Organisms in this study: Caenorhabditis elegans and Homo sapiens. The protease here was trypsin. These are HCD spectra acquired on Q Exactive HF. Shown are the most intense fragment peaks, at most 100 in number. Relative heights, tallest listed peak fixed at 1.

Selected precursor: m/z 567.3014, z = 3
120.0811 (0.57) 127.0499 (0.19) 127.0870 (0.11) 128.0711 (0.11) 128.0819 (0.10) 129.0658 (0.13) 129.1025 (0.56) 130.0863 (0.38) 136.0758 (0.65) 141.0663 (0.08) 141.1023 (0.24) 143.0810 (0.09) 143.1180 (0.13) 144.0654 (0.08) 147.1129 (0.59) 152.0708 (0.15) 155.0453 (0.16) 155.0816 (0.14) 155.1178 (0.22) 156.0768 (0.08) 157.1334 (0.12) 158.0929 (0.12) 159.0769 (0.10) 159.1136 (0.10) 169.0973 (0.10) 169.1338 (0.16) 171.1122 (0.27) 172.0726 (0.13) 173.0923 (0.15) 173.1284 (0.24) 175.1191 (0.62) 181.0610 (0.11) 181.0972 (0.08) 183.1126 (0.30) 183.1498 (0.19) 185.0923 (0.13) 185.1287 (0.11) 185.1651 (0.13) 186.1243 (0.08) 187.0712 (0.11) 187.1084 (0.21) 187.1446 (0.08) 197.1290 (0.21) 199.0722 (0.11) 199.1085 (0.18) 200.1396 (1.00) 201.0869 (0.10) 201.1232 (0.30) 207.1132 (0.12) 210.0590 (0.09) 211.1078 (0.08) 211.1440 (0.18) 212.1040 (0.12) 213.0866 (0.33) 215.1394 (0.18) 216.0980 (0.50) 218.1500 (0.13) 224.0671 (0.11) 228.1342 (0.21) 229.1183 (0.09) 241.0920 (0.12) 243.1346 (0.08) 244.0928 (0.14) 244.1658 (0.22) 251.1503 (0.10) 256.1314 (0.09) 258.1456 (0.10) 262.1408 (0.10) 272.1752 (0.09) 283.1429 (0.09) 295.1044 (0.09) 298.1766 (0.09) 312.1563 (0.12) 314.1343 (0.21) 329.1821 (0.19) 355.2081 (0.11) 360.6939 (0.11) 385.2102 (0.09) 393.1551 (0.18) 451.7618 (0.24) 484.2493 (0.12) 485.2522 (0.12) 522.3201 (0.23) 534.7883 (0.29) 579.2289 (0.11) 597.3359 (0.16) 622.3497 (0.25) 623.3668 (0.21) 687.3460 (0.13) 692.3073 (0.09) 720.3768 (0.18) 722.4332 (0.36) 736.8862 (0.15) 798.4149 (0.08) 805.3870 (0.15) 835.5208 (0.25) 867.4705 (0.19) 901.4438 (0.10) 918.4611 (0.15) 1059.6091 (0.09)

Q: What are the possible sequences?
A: {"NIDNPSSHLVTPHIR": 0.99}

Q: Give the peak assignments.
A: 158.0929 y1-17 | 175.1191 y1 | 200.1396 a2 | 211.1078 b2-17 | 228.1342 b2 | 522.3201 y4 | 622.3497 y11^2 | 623.3668 y5 | 722.4332 y6 | 736.8862 y13^2 | 835.5208 y7 | 1059.6091 y9

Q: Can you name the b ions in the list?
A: b2.

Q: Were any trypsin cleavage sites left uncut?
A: There are none.

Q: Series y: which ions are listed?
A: y1, y4, y5, y6, y7, y9, y11 and y13.

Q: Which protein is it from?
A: Ceramide kinase 1 (cerk-1, Q9TZI1, Caenorhabditis elegans), residues 256 to 270.